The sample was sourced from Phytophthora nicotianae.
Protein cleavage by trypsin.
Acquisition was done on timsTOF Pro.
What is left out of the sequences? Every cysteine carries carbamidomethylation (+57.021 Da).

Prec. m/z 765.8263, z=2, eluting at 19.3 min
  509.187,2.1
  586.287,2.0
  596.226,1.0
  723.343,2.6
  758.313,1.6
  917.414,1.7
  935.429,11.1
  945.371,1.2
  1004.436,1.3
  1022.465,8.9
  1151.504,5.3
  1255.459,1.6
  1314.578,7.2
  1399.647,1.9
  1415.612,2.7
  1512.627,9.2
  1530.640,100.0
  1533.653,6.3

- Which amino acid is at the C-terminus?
  K = lysine.

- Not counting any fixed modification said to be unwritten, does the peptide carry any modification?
  No, there is none to report.

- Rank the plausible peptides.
  DTYESPDHYFEK
How sure: very high, 99%

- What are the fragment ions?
  1530.640 prec; 935.429 y7; 1022.465 y8; 1314.578 y10; 1151.504 y9; 1415.612 y11; 723.343 y5; 509.187 b4; 586.287 y4; 917.414 y7-H2O; 1004.436 y8-H2O; 945.371 b8; 596.226 b5